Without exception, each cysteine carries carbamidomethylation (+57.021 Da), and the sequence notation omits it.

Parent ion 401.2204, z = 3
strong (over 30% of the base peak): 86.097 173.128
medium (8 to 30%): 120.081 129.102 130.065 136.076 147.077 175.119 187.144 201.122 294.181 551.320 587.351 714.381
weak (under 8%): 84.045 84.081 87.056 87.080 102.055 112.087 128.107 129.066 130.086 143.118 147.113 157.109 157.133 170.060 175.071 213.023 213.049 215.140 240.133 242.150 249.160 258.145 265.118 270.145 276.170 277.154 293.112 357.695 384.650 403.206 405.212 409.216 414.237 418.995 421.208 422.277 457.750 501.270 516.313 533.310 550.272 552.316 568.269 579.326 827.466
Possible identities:
1) SLSSIYEKFK 0.99
Mods: none; Elemental formula: C56H88N12O17; Precursor error: +0.3 ppm; Cleavages seen: 8 of 9; Source protein: Vitellogenin domain-containing protein (DPMN_192633, A0A9D4BFA6); Location: 1379-1388; Species: Dreissena polymorpha; Precursor neutral mass: 1200.639 Da
Fragment annotation: y(1) = 147.113 | y(2) = 294.181 | y(3) = 422.277 | y(4) = 551.320 | y(5) = 714.381 | y(5)^2+ = 357.695 | y(6) = 827.466 | y(6)^2+ = 414.237 | y(7)^2+ = 457.750 | y(8)^2+ = 501.270 | b(2) = 201.122 | y(1)-H2O = 129.102 | y(1)-NH3 = 130.086 | y(2)-H2O = 276.170 | y(2)-NH3 = 277.154 | y(4)-H2O = 533.310 | b(3)-H2O = 270.145 | a(2) = 173.128 | internal SS-CO = 147.077 | internal SS = 175.071 | internal EK-H2O = 240.133 | internal EK = 258.145 | internal YE-CO = 265.118 | internal YE = 293.112 | internal EKF = 405.212 | internal YEK = 421.208 | imm(E-H2O) = 84.045 | imm(K-NH3) = 84.081 | imm(L/I) = 86.097 | imm(E) = 102.055 | imm(F) = 120.081 | imm(Y) = 136.076

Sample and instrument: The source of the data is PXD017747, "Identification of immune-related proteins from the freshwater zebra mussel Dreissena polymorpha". Source species: Dreissena polymorpha. Enzyme used for proteolysis: trypsin. The mass spectrometer was Q Exactive HF.